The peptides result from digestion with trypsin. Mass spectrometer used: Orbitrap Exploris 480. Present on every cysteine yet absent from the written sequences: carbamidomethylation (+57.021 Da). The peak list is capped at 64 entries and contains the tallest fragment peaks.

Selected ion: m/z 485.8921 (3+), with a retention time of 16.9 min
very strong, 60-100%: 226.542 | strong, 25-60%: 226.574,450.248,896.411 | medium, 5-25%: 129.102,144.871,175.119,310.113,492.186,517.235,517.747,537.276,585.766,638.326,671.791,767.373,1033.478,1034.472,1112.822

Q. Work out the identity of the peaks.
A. y1 = 175.119, internal GDH = 310.113, y4 = 450.248, y9++ = 517.235, y5 = 537.276, y10++ = 585.766, y6 = 638.326, y12++ = 671.791, y7 = 767.373, y8 = 896.411, y9 = 1033.478

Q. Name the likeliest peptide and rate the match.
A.
* LGDHHEETSGAFR, near certain, 99%

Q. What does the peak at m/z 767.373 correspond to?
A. The signal at m/z 767.373 corresponds to y7, namely the last 7 residues (ETSGAFR), charge 1+.

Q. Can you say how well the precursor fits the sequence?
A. Calculated m/z 485.8919 implies an error of +0.4 ppm.

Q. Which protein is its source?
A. FecR family protein (CBS1_06385, A0ABX5QSA4), residues 173 to 185.